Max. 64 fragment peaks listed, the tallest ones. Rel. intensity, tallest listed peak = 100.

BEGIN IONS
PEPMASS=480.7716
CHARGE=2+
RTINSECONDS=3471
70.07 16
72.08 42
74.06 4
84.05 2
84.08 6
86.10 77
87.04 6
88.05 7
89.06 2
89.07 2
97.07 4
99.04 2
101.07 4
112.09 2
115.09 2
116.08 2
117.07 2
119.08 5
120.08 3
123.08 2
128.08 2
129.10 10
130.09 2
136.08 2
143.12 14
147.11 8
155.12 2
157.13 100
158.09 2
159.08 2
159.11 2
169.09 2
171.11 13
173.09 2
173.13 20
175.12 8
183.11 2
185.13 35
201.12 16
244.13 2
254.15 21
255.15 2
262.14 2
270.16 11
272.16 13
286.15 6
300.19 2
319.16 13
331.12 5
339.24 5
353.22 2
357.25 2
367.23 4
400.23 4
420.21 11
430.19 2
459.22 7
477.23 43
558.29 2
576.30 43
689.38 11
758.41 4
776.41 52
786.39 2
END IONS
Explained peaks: 147.11 y1 +K, 262.14 y2 +D, 319.16 y3 +G, 420.21 y4 +T, 477.23 y5 +G, 576.30 y6 +V, 689.38 y7 +L, 776.41 y8 +S, 185.13 b2 +AL, 272.16 b3 +S, 129.10 y1-H2O, 130.09 y1-NH3, 244.13 y2-H2O, 459.22 y5-H2O, 558.29 y6-H2O, 758.41 y8-H2O, 254.15 b3-H2O, 367.23 b4-H2O, 157.13 a2, 159.08 internal GT, 173.13 internal LS-CO, 183.11 internal LS-H2O, 201.12 internal LS, 300.19 internal SLV, 331.12 internal GTGD, 72.08 imm. V, 74.06 imm. T, 84.08 imm. K-NH3, 86.10 imm. L/I
Best hit: ALSLVGTGDK, almost certain
Mods: none
Elemental formula: C41H73N11O15
Calculated mass: 959.5288 Da
Explained intensity: 79%
Precursor neutral mass: 959.529 Da

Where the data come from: Organism of origin: Chlamydomonas reinhardtii. Conditions of this sample: material: soluble secretome of mating gametes; extract: SDS-PAGE gel slice, tryptic digest. For digestion, trypsin was used. Acquisition was done on Orbitrap Fusion.